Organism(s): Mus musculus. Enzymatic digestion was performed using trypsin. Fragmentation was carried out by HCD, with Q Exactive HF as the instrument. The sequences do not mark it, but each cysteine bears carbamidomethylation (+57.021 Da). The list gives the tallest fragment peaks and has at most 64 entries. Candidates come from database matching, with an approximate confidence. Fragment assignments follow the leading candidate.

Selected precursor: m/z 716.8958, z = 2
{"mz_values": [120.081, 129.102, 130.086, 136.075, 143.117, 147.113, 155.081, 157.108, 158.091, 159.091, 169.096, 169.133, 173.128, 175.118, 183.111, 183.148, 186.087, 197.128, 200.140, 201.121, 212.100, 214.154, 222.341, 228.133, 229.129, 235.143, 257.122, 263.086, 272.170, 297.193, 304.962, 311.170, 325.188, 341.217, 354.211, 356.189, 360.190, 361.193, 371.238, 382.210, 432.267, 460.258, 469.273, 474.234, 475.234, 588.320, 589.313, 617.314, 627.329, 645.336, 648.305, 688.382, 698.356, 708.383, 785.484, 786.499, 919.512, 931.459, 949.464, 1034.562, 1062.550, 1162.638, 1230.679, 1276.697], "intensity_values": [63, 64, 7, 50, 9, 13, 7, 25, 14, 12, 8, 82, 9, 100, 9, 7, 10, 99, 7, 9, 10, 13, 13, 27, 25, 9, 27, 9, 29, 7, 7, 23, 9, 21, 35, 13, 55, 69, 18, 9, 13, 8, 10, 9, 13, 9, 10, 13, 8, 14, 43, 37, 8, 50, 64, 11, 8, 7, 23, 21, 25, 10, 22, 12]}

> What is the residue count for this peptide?
12 residues.

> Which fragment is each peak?
y1: 175.118
y3: 371.238
y7: 785.484
y10: 1162.638
y11: 1276.697
b5: 648.305
b8: 949.464
b8++: 475.234
b9: 1062.550
y1-H2O: 157.108
y1-NH3: 158.091
y3-NH3: 354.211
b8-H2O: 931.459
a9: 1034.562
parent-NH3++: 708.383
immonium Y: 136.075

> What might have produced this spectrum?
RNVYDLTSIPVR 99%

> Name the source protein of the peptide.
FAS-associated factor 1 (Faf1, P54731), residues 221 to 232.